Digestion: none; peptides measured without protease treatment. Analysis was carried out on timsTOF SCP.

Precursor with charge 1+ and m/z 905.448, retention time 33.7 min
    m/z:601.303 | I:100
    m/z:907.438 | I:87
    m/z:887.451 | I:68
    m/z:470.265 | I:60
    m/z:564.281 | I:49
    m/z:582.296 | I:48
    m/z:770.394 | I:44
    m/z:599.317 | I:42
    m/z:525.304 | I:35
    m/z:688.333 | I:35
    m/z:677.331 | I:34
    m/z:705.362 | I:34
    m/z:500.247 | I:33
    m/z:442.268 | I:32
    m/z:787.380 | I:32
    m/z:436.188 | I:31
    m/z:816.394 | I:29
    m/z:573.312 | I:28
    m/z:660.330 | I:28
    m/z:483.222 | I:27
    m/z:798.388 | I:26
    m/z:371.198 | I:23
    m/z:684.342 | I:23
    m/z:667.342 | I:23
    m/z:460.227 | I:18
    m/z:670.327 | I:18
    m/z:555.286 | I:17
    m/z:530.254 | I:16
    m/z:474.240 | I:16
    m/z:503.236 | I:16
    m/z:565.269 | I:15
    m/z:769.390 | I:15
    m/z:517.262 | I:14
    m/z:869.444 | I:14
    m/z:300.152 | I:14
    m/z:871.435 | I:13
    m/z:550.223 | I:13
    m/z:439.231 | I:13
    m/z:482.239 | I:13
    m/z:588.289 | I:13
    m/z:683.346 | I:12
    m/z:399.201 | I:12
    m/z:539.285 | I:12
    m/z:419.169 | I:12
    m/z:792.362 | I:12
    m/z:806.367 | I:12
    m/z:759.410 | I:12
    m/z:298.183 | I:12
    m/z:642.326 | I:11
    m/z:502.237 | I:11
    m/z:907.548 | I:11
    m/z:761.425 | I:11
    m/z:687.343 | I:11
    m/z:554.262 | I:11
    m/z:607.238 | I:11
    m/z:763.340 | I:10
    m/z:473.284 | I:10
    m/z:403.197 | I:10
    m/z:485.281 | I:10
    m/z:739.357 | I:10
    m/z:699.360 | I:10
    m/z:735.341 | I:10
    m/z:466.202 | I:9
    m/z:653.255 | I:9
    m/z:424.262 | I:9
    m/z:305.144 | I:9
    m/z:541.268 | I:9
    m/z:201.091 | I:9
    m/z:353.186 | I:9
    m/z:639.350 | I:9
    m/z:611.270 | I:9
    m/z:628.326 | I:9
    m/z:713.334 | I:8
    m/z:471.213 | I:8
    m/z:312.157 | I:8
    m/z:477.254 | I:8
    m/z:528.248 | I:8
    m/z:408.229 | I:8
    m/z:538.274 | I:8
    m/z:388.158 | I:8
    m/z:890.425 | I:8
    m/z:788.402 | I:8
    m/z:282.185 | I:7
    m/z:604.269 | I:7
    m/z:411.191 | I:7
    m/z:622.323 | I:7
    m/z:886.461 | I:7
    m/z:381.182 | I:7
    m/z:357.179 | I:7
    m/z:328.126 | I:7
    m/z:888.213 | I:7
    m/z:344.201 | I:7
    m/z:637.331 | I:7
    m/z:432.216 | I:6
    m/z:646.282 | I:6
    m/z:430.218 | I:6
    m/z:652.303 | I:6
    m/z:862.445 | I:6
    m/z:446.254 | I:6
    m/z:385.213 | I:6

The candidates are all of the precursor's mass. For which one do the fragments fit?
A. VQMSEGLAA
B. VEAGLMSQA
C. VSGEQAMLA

Candidate B, VEAGLMSQA.

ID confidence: 99%
Peak annotations:
b3 300.152
y3 305.144
b4 357.179
int EAGL 371.198
y4-NH3 419.169
y4 436.188
a5 442.268
int LMSQ 460.227
b5 470.265
a6 573.312
y6-H2O 588.289
b6 601.303
b7-H2O 670.327
y7 677.331
b7 688.333
a8 788.402
b8-H2O 798.388
y8 806.367
b8 816.394